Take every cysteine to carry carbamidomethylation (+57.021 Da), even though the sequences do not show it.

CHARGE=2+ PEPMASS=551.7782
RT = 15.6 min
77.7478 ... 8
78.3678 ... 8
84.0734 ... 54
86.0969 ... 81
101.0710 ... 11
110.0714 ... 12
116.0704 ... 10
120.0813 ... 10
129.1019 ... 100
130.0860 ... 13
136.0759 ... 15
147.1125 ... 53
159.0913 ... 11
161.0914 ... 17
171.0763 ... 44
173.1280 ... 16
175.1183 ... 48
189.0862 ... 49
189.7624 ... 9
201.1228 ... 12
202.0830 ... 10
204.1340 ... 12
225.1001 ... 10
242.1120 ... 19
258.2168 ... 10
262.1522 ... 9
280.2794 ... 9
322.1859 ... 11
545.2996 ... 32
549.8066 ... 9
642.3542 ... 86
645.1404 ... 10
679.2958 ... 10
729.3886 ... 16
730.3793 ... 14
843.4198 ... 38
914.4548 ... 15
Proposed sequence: STANSPPVSSR [99%]
PTMs: none
Formula: C44H75N15O18
Precursor mass error: +0.4 ppm
Explained intensity: 42%
Stretches of unproven order: S1-T2, P7-S9
Identified fragments: 175.1183 (y1) | 262.1522 (y2) | 545.2996 (y5) | 642.3542 (y6) | 729.3886 (y7) | 843.4198 (y8) | 914.4548 (y9) | 189.0862 (b2) | 171.0763 (b2-H2O) | 242.1120 (b3-H2O) | 161.0914 (a2) | 202.0830 (internal NS)

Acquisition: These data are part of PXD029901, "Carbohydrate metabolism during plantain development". The sample was prepared from Musa AAB Group. Protease used: trypsin. Source instrument: Q Exactive.